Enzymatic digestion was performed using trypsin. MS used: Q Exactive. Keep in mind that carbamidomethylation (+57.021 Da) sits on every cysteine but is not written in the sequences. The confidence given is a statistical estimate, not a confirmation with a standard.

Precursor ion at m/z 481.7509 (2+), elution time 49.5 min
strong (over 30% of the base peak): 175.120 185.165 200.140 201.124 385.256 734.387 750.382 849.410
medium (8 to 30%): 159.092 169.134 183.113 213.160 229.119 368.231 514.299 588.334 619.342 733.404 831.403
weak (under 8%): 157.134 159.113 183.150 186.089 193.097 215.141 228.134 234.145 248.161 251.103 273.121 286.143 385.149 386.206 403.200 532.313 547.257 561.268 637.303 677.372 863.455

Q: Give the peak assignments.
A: 175.120 is y1, 201.124 is a2, 229.119 is b2, 286.143 is b3, 368.231 is y3-NH3, 385.256 is y3, 514.299 is y4, 677.372 is y5, 734.387 is y6, 831.403 is y7-H2O, 849.410 is y7

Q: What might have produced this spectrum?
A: IDGYEPIR [0.99]